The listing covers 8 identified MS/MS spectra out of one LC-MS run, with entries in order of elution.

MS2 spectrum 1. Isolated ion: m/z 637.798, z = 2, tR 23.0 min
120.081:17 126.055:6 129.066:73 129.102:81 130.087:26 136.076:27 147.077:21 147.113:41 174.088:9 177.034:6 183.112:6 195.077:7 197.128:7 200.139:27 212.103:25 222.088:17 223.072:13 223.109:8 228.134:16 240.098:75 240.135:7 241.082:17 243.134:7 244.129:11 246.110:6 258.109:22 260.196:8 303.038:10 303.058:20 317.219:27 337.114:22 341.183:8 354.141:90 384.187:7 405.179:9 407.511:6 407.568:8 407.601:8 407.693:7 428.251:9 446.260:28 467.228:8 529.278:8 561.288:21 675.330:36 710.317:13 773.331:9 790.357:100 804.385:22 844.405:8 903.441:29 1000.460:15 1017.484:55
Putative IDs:
1. EQNLDNDEGLK (high)
Protein match: Programmed cell death 6-interacting protein (PDCD6IP, Q8WUM4)
Position in protein: 137-147
Peptide ends: one end was not made by the enzyme
Peak assignments: y1-H2O (129.102), y1-NH3 (130.087), y1 (147.113), int(NL-CO) (200.139), int(NL) (228.134), b2-H2O (240.098), b2-NH3 (241.082), b2 (258.109), y2 (260.196), y3 (317.219), b3-H2O (354.141), y4-H2O (428.251), y4 (446.260), b4-H2O (467.228), y5 (561.288), y6 (675.330), y7-NH3 (773.331), y7 (790.357), y8 (903.441), y9-NH3 (1000.460), y9 (1017.484)

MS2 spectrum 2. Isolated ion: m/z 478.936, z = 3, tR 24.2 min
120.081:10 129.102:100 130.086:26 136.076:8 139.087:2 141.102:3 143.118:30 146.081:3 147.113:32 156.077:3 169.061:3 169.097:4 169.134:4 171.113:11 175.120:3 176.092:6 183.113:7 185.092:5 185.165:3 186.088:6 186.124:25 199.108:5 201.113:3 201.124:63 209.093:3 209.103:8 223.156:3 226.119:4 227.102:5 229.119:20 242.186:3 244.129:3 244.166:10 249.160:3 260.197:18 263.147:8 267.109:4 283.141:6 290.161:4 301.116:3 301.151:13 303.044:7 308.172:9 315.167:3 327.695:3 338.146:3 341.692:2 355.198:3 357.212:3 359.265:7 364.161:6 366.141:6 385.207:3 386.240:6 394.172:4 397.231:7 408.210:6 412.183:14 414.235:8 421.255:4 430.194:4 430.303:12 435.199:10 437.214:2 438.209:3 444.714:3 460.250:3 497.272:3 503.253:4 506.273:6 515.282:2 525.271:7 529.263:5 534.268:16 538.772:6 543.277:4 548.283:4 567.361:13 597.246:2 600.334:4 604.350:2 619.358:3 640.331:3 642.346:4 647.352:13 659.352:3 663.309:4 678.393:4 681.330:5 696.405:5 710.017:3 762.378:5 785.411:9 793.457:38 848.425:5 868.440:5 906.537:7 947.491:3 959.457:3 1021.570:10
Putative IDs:
1. VEGKDLPEHAVLK (high)
Protein match: Heterogeneous nuclear ribonucleoprotein U (HNRNPU, Q00839)
Position in protein: 623-635
Peptide ends: one end was not made by the enzyme
Peak assignments: y1-H2O (129.102), y1-NH3 (130.086), y1 (147.113), b4-NH3++ (199.108), a2 (201.124), b2 (229.119), y2-H2O (242.186), y2 (260.197), int(GKD) (301.151), int(HAV) (308.172), int(EGK) (315.167), int(EHA) (338.146), int(KDL) (357.212), y3 (359.265), int(PEH) (364.161), a4 (386.240), y7++ (397.231), b4 (414.235), int(HAVL) (421.255), int(EGKD) (430.194), y4 (430.303), int(PEHA) (435.199), int(EHAV) (437.214), b9++ (503.253), b5 (529.263), int(PEHAV) (534.268), b10++ (538.772), y5 (567.361), b6 (642.346), int(PEHAVL) (647.352), y6-H2O (678.393), y6 (696.405), y7 (793.457), b8 (868.440), y8 (906.537), y9 (1021.570)

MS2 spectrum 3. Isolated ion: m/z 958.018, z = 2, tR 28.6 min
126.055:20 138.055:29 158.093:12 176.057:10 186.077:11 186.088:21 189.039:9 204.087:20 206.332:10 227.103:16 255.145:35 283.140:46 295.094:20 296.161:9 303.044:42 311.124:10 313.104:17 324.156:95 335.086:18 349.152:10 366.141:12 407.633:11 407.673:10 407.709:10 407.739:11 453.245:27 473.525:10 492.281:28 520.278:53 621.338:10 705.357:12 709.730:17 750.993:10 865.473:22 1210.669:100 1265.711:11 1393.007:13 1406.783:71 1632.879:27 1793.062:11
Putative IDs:
1. NAPPEPVPPPRAAPAPTHV (fairly high)
Protein match: Neurosecretory protein VGF (VGF, O15240)
Position in protein: 485-503
Peptide ends: one end was not made by the enzyme
Peak assignments: a2 (158.093), b2 (186.088), int(PE) (227.103), y2 (255.145), b3 (283.140), int(PPE) (324.156), y4 (453.245), int(PPEPV) (520.278), y6 (621.338), b7 (705.357), y17++ (865.473), y12 (1210.669), y14 (1406.783), y16 (1632.879)

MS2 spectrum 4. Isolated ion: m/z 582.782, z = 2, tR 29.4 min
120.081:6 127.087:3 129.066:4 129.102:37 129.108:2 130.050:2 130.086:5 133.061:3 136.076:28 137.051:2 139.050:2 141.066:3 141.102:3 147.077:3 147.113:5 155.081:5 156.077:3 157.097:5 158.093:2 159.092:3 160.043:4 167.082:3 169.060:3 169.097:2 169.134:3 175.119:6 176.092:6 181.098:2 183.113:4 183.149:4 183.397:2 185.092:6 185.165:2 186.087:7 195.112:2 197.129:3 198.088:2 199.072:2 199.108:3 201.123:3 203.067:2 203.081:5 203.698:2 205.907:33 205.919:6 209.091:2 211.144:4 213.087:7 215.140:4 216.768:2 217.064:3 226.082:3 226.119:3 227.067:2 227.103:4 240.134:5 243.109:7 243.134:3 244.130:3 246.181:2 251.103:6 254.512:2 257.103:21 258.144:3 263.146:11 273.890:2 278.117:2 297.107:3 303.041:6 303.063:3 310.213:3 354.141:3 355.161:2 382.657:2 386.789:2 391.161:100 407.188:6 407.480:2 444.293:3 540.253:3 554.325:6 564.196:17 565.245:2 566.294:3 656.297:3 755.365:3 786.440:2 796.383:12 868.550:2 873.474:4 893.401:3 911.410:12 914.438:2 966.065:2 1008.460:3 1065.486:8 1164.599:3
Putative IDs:
1. VGPDTERIYD (fairly high)
Protein match: Ubiquitin-like modifier-activating enzyme 1 (UBA1, P22314)
Position in protein: 552-561
Peptide ends: one end was not made by the enzyme
Peak assignments: a2 (129.102), immonium Y (136.076), b2 (157.097), y2 (297.107), y4 (566.294), b7 (755.365), y6 (796.383), y7-H2O (893.401), y7 (911.410), y8 (1008.460), y9 (1065.486)

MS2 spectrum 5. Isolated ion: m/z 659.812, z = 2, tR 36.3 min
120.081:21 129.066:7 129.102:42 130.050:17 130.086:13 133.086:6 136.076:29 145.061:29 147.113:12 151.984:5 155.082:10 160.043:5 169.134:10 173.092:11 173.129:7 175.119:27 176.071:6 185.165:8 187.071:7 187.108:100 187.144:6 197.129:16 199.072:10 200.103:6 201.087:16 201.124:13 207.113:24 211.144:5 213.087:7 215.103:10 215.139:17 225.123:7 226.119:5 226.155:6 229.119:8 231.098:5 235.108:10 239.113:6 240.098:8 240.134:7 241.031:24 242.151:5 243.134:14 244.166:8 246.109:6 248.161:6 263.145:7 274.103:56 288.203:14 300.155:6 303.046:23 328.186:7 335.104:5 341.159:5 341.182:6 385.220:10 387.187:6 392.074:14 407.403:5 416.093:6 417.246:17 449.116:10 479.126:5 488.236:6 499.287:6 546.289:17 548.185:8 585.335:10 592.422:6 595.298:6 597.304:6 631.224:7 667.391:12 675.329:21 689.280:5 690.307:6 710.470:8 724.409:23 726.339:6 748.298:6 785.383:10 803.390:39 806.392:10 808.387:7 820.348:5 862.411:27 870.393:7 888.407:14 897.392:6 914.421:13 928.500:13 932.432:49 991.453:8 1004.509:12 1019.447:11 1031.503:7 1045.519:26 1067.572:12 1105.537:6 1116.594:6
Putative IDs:
1. SGELEQEEERL (high)
Protein match: Chromogranin-A (CHGA, P10645)
Position in protein: 322-332
Peptide ends: one end was not made by the enzyme
Peak assignments: b2 (145.061), a3 (246.109), b3 (274.103), y2 (288.203), int(GEL) (300.155), b4 (387.187), y3 (417.246), y4 (546.289), y5 (675.329), y6-H2O (785.383), y6 (803.390), y7-H2O (914.421), y7 (932.432), y8 (1045.519)

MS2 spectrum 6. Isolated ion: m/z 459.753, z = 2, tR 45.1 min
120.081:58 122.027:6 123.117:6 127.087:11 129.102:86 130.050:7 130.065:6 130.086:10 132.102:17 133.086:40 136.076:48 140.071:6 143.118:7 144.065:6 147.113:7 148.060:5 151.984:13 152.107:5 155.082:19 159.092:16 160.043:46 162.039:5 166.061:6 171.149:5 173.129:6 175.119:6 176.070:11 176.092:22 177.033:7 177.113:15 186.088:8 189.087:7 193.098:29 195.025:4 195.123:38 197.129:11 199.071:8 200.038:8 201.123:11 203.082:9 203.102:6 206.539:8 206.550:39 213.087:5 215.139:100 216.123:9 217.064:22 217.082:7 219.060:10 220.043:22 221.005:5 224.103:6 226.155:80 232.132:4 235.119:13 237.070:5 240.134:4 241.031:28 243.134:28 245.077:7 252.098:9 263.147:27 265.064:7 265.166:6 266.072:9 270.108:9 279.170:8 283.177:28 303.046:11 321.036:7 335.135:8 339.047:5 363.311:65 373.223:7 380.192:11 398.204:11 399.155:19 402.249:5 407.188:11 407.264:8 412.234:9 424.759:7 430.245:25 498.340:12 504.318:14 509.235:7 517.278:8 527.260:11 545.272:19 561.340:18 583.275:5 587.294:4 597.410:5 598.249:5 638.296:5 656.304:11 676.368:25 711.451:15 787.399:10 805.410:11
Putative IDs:
1. LEDGPKFL (fairly high)
Peptide ends: one end was not made by the enzyme
Peak assignments: immonium F (120.081), y1 (132.102), a2 (215.139), b2 (243.134), y2 (279.170), y3 (407.264), y4 (504.318), y5 (561.340), y6 (676.368), b7 (787.399), y7 (805.410)

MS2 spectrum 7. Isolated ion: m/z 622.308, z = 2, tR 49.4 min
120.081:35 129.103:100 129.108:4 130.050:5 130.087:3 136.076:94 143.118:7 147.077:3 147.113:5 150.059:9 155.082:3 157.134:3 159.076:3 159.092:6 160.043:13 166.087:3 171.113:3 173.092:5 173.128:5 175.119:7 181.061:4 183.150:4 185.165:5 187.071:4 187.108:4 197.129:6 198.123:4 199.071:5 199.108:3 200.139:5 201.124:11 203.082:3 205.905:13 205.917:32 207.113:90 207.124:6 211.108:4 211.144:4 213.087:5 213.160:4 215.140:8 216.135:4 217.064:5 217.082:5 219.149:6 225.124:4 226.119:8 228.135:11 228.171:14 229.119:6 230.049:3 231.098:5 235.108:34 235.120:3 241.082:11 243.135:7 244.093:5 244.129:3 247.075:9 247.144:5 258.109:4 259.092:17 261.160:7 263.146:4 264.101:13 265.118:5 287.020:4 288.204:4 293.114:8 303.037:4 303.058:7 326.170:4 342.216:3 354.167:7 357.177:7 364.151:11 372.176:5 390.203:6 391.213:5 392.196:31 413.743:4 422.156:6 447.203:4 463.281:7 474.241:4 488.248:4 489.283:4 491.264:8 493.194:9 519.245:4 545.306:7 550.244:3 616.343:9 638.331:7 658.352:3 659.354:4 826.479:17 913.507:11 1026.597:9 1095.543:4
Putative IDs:
1. AYEEIFVKNM (high)
Protein match: Tissue factor pathway inhibitor (TFPI, P10646)
Position in protein: 295-304
Peptide ends: one end was not made by the enzyme
Peak assignments: immonium F (120.081), immonium Y (136.076), y1 (150.059), a2 (207.113), b2 (235.108), y2-NH3 (247.075), y2 (264.101), int(VKN) (342.216), int(EEI-H2O) (354.167), b3 (364.151), int(EEI) (372.176), int(EIF) (390.203), y3 (392.196), int(YEE) (422.156), y4-NH3 (474.241), int(FVKN) (489.283), y4 (491.264), b4 (493.194), int(EEIF) (519.245), y5 (638.331)

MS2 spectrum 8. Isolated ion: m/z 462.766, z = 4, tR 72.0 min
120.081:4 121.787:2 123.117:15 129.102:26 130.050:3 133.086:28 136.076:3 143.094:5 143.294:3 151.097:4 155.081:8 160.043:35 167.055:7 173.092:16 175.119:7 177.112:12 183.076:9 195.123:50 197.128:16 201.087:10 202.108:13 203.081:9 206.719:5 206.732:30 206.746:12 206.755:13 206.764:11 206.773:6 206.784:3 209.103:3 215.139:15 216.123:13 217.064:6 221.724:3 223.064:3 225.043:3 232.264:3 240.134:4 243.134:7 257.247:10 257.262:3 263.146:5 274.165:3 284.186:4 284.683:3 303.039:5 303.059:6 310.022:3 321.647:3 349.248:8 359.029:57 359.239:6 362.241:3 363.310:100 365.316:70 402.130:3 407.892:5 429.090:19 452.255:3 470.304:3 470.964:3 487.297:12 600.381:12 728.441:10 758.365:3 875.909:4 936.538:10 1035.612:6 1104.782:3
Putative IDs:
1. IEAELEKVAHQLQALR (fairly high)
Protein match: Chromogranin-A (CHGA, P10645)
Position in protein: 440-455
Peptide ends: one end was not made by the enzyme
Peak assignments: y1 (175.119), a2 (215.139), b2 (243.134), y3 (359.239), y4 (487.297), y5 (600.381), y6 (728.441), y8 (936.538), y9 (1035.612)

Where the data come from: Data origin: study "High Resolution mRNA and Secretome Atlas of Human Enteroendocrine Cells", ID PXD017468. Sample: Homo sapiens. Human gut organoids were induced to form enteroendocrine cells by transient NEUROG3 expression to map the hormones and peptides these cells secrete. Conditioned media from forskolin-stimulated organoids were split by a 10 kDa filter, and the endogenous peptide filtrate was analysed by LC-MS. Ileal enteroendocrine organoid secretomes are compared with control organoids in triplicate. Conditions of this sample: material: organoid conditioned medium; treatment: forskolin; dose: 10 µM; time: 24 h secretion after 5 days differentiation; extract: 10 kDa filtrate, endogenous peptides. The digest was prepared with trypsin. Setup: Q Exactive HF, HCD.